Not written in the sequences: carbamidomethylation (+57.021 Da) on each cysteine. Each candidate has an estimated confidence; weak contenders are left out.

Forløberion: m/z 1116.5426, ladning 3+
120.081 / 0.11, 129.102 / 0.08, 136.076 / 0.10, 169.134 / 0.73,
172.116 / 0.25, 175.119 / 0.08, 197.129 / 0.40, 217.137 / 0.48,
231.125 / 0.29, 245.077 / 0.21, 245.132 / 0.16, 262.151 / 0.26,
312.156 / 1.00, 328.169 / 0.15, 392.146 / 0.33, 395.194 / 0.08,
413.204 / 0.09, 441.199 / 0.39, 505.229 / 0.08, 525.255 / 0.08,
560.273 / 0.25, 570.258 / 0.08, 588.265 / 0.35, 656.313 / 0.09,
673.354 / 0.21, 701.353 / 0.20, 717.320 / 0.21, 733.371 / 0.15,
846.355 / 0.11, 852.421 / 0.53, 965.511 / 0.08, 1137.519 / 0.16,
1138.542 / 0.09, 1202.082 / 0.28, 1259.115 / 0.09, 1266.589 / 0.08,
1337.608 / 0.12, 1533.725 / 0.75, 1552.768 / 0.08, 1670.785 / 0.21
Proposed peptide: MLPVDEFLPVMYNKHPVAEYKEYYESR (high, 90%)
Calculated monoisotopic mass: 3346.6043 Da | Mass error: +0.5 ppm | Bonds covered: 9 of 26 | From protein: Procollagen galactosyltransferase 2 (COLGALT2, Q8IYK4)
Labelled peaks: {"y1": 175.119, "y2": 262.151, "y5": 717.320, "y8": 1137.519, "y10": 1337.608, "y12": 1533.725, "y13": 1670.785, "y19++": 1202.082, "b2": 245.132, "a2": 217.137, "PVD internal": 312.156, "PVM internal": 328.169, "DEF internal": 392.146, "PVDE internal": 441.199, "DEFL internal": 505.229, "PVAEY internal": 560.273, "PVDEF internal": 588.265, "PVDEFL internal": 701.353, "PVMYNK internal": 733.371, "F immonium": 120.081, "Y immonium": 136.076}

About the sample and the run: Sample source (organism): Homo sapiens. Digest: trypsin. Peptide fragmentation: HCD.